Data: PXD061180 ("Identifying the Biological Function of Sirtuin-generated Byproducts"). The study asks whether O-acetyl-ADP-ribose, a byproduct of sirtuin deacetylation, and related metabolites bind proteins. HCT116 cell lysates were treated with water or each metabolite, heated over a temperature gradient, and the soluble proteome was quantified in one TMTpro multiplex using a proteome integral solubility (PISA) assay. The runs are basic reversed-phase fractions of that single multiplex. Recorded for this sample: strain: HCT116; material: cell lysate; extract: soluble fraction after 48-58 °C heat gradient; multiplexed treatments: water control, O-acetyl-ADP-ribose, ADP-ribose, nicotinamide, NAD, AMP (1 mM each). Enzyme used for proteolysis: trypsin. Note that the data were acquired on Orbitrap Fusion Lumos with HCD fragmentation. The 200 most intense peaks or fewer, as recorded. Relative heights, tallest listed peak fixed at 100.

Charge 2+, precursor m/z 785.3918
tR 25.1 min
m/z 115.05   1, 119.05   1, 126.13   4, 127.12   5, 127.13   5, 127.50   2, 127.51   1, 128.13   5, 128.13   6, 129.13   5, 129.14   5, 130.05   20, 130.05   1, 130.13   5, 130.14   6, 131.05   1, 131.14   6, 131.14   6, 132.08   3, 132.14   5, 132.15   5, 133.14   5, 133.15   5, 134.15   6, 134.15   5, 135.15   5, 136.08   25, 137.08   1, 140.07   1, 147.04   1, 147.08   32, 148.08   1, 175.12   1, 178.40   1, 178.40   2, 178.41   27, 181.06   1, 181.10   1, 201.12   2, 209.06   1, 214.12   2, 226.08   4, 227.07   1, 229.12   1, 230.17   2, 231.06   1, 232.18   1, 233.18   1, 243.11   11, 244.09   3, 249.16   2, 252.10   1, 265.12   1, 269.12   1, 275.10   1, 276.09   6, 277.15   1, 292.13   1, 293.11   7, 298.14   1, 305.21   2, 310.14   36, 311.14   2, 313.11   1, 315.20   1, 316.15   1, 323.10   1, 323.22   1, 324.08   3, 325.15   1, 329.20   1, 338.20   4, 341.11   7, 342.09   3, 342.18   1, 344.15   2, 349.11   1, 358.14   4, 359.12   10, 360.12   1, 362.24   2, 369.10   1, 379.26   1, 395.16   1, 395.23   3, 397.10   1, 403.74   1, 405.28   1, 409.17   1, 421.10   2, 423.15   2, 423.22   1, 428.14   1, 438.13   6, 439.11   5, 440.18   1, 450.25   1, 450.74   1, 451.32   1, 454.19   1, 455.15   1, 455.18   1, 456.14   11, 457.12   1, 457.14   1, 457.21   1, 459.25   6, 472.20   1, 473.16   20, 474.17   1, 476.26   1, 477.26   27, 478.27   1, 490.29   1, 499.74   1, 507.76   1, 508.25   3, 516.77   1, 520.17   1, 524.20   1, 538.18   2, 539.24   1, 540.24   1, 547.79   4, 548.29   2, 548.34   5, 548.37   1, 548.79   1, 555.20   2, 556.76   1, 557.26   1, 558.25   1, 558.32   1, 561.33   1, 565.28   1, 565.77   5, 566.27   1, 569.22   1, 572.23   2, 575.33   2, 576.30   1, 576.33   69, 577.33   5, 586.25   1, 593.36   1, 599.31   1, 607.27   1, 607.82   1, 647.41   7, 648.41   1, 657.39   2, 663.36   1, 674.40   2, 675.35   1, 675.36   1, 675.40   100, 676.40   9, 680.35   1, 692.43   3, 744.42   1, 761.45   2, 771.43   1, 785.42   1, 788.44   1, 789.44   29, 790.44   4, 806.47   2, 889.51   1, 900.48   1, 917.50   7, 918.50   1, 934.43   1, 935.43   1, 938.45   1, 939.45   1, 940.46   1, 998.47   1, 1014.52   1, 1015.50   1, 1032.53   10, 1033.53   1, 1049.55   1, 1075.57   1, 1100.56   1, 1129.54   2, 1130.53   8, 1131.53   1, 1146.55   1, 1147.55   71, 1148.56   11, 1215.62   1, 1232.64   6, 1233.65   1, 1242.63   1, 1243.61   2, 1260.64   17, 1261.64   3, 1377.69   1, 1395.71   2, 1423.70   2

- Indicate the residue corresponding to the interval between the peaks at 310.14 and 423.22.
  gap=113.08; residue=leucine or isoleucine (L/I); residue mass=113.08

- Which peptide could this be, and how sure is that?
  (tmtpro)-GDVVNQDDLYQ (near certain)

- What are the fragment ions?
  147.08 = y1+ +Q, 310.14 = y2+ +Y, 423.22 = y3+ +L, 362.24 = b1+ +(tmtpro)-G, 477.26 = b2+ +D, 576.33 = b3+ +V, 675.40 = b4+ +V, 789.44 = b5+ +N, 917.50 = b6+ +Q, 1032.53 = b7+ +D, 1147.55 = b8+ +D, 1260.64 = b9+ +L, 1423.70 = b10+ +Y, 292.13 = y2-H2O+, 293.11 = y2-NH3+, 459.25 = b2-H2O+, 558.32 = b3-H2O+, 657.39 = b4-H2O+, 771.43 = b5-H2O+, 900.48 = b6-NH3+, 1014.52 = b7-H2O+, 1015.50 = b7-NH3+, 1129.54 = b8-H2O+, 1130.53 = b8-NH3+, 1242.63 = b9-H2O+, 1243.61 = b9-NH3+, 548.34 = a3+, 647.41 = a4+, 761.45 = a5+, 889.51 = a6+, 1232.64 = a9+, 1395.71 = a10+, 201.12 = int DL-CO, 214.12 = int VN, 229.12 = int DL, 231.06 = int DD, 243.11 = int NQ, 244.09 = int QD, 249.16 = int LY-CO, 277.15 = int LY, 342.18 = int VNQ, 344.15 = int DDL, 358.14 = int NQD, 359.12 = int QDD, 457.21 = int VNQD, 472.20 = int QDDL, 473.16 = int NQDD, 136.08 = imm(Y), 305.21 = whole tag, 126.13 = tag reporter, 127.12 = tag reporter, 127.13 = tag reporter, 128.13 = tag reporter, 128.13 = tag reporter, 129.13 = tag reporter, 129.14 = tag reporter, 130.13 = tag reporter, 130.14 = tag reporter, 131.14 = tag reporter, 131.14 = tag reporter, 132.14 = tag reporter, 132.15 = tag reporter, 133.14 = tag reporter, 133.15 = tag reporter, 134.15 = tag reporter, 134.15 = tag reporter, 135.15 = tag reporter, 137.08 = imm(Y) iso1, 148.08 = y1+ iso1, 311.14 = y2+ iso1, 360.12 = int QDD iso1, 474.17 = int NQDD iso1, 478.27 = b2+ iso1, 577.33 = b3+ iso1, 648.41 = a4+ iso1, 676.40 = b4+ iso1, 790.44 = b5+ iso1, 918.50 = b6+ iso1, 1033.53 = b7+ iso1, 1131.53 = b8-NH3+ iso1, 1148.56 = b8+ iso1, 1233.65 = a9+ iso1, 1261.64 = b9+ iso1

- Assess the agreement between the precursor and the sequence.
  Taking 785.3894 as the calculated m/z, the error equals +3.0 ppm.